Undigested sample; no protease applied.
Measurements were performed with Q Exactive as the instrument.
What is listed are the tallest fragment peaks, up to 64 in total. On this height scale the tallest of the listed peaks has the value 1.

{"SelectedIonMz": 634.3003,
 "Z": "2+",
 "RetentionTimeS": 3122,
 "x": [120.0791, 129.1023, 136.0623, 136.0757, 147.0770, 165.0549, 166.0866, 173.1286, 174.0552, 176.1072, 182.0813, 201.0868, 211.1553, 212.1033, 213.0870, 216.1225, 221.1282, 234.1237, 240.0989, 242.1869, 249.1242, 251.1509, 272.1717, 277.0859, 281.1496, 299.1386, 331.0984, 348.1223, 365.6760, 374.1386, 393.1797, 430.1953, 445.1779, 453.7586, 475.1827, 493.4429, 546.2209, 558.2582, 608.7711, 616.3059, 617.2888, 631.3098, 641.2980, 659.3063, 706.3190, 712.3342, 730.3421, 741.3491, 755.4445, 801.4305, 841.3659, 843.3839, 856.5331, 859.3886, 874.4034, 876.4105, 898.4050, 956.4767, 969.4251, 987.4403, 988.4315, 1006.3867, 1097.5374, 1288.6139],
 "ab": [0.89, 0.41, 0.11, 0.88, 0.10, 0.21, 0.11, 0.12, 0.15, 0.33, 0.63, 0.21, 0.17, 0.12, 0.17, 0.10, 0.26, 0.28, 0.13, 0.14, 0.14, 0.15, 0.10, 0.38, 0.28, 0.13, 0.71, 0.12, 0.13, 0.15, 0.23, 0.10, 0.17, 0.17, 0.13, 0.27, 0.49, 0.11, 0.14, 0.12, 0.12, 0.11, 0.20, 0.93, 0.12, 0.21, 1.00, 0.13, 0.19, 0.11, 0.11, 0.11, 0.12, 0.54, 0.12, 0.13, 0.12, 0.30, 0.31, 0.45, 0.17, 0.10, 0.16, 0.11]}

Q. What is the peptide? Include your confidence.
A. TPM(ox)EALAEQVY
ID confidence: near certain

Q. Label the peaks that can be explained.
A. 136.0757 imm(Y), 182.0813 y1+, 281.1496 y2+, 348.1223 internal M(ox)EA, 374.1386 internal PM(ox)E, 445.1779 internal PM(ox)EA, 475.1827 b4+, 546.2209 b5+, 558.2582 internal PM(ox)EAL, 631.3098 a6+, 641.2980 b6-H2O+, 659.3063 b6+, 712.3342 b7-H2O+, 730.3421 b7+, 841.3659 b8-H2O+, 859.3886 b8+, 969.4251 b9-H2O+, 987.4403 b9+

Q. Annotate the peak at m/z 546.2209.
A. m/z 546.2209 is assigned as b5+, that is, the first 5 residues (TPMEA), charge 1+.

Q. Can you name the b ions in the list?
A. b4, b5, b6, b7, b8 and b9.